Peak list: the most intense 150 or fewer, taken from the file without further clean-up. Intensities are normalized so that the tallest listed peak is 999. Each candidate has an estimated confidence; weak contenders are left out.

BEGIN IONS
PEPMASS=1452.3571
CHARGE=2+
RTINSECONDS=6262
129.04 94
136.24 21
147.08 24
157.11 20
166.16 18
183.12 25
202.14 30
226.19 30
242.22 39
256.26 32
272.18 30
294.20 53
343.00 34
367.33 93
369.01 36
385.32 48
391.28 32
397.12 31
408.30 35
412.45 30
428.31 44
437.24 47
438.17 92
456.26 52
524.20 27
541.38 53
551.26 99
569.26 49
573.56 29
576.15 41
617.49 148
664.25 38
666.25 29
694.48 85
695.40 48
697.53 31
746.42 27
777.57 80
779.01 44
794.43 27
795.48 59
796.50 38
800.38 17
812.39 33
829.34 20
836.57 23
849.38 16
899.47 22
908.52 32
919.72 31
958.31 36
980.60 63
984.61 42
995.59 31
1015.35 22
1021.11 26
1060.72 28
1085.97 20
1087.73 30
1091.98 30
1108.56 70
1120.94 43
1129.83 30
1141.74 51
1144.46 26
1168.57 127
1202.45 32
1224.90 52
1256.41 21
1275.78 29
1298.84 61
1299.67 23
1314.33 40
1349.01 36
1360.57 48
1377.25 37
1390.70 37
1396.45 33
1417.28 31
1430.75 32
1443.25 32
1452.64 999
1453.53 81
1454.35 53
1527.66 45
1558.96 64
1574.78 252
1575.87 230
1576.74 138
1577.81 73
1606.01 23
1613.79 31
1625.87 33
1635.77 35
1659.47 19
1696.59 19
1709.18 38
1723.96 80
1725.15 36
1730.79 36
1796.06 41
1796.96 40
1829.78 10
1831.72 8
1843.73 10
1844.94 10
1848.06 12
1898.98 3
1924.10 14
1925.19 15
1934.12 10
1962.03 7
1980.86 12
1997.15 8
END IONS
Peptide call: IALASLKPSVQPTVSLGGFEITPPVILR
Est. probability: 0.90
Precursor error: +3.5 ppm
Matched intensity: 23%
Fragment matches:
428.31 → a5
438.17 → b5-H2O
456.26 → b5
541.38 → a6
551.26 → b6-H2O
569.26 → b6
694.48 → y6
695.40 → y6 M+1
697.53 → b7
794.43 → b8
795.48 → y7
796.50 → y7 M+1
908.52 → y8
980.60 → b10
1108.56 → b11
1168.57 → y22²⁺
1224.90 → y23²⁺
1298.84 → y12
1299.67 → y12 M+1
1360.57 → y26²⁺
1443.25 → prec-H2O²⁺
1606.01 → b16
1796.06 → y17
1796.96 → y17 M+1
1924.10 → y18
1925.19 → y18 M+1

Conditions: Sample species: Xenopus laevis. Experimental condition: material: egg extract; extract: biotinylated H3.3 N-terminal tail peptide pull-down, streptavidin beads. Proteins were proteolysed with trypsin. Spectra from Orbitrap Fusion, fragmentation method HCD. Low-resolution MS/MS; allow 0.5 m/z on fragment masses.